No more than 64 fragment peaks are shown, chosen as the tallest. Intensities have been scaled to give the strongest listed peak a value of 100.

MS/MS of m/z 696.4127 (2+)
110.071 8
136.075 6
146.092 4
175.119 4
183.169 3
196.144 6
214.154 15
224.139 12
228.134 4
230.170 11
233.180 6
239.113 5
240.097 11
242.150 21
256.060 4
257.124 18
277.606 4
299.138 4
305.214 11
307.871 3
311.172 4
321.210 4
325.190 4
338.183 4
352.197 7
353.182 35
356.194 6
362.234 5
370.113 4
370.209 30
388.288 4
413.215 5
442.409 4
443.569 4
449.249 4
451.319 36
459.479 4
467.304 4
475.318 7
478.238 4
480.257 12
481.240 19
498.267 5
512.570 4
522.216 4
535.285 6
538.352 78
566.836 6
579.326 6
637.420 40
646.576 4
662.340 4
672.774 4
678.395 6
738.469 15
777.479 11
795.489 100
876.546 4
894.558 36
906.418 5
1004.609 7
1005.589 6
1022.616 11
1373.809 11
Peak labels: y(1) +K(tmtpro) at 451.319, y(2) +S at 538.352, y(3) +V at 637.420, y(4) +T at 738.469, y(5) +G at 795.489, y(6) +V at 894.558, y(7) +Q at 1022.616, b(2) +QL at 242.150, b(3) +Q at 370.209, b(4) +Q at 498.267, y(5)-H2O at 777.479, y(6)-H2O at 876.546, y(7)-H2O at 1004.609, y(7)-NH3 at 1005.589, y(8)-H2O++ at 566.836, b(2)-H2O at 224.139, b(3)-H2O at 352.197, b(3)-NH3 at 353.182, b(4)-H2O at 480.257, b(4)-NH3 at 481.240, b(5)-H2O at 579.326, a(2) at 214.154, internal-QV at 228.134, internal-QQ at 257.124, internal-QQV at 356.194, internal-QQVG at 413.215, intact tag at 305.214
Proposed peptide: QLQQVGTVSK(tmtpro)
ID confidence: 0.99
Mods: a TMTpro tag on K10
Molecular formula: C54[13C]7H107N15[15N]2O19
Precursor error: +0.3 ppm
Bond coverage: 8 of 9
Source protein: Mitochondrial amidoxime reducing component 2 (Mtarc2, Q922Q1)
Protein's organism: Mus musculus
Precursor neutral mass: 1390.811 Da
Stretches of unproven order: Q1-L2

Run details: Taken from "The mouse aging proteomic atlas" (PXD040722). This sample is of Mus musculus origin. The sample: strain: C57BL/6J; genotype: wild type; mixed in run: ages 6, 15, 24 and 30 months. Proteins were subjected to digestion with trypsin. Acquired on Orbitrap Fusion Lumos.